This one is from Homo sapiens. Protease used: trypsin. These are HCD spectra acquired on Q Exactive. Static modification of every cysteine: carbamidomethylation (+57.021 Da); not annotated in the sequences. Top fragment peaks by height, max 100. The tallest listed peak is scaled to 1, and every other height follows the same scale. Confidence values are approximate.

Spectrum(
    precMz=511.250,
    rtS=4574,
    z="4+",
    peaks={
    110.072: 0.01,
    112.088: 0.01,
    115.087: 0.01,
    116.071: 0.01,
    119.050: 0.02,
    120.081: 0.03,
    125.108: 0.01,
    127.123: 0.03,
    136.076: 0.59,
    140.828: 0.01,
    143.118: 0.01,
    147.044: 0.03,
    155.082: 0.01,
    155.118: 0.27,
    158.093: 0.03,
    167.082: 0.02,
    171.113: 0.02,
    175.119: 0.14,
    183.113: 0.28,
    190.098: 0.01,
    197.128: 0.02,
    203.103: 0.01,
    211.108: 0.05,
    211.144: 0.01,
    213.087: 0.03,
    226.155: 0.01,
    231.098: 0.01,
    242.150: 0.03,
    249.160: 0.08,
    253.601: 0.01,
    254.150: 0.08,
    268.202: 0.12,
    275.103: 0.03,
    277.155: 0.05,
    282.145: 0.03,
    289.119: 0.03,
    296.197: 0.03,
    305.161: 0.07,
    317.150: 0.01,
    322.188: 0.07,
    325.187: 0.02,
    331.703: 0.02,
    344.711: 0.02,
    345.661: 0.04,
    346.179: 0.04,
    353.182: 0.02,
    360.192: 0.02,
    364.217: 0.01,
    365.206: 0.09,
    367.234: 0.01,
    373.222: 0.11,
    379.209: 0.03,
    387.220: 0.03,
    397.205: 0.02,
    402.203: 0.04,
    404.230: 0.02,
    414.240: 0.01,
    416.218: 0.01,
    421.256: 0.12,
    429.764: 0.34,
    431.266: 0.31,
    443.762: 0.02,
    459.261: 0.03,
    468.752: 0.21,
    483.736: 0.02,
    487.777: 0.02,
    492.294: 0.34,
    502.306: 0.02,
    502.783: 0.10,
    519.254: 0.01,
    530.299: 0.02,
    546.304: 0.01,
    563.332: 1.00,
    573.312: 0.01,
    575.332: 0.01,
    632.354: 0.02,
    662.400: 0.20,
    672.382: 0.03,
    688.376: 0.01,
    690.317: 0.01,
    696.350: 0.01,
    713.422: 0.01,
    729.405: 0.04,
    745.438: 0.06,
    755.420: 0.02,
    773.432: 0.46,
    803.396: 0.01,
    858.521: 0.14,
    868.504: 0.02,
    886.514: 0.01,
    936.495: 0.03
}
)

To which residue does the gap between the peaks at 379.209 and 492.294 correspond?
The gap comes to 113.085. The residue that fits is leucine or isoleucine (L/I), residue mass 113.084.

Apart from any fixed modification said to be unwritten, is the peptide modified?
Yes, the peptide carries oxidation on M14.

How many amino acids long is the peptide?
Its length is 18 residues.

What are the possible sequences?
HACHALLYAPDPGM(+15.99)LFGR (prob. 0.95)

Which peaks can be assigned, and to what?
110.072: Imm-H, 112.088: Imm-R-NH3, 120.081: Imm-F, 136.076: Imm-Y, 158.093: y1-NH3, 175.119: y1, 253.601: b4++, 289.119: b5++, 322.188: internal HAL, 345.661: b6++, 365.206: y7-CH4SO++, 379.209: y3, 397.205: y7++, 402.203: b7++, 483.736: b8++, 492.294: y4, 519.254: b9++, 575.332: y5-CH4SO, 632.354: y6-CH4SO, 690.317: b6, 696.350: y6, 729.405: y7-CH4SO, 803.396: b7

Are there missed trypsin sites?
No missed cleavages.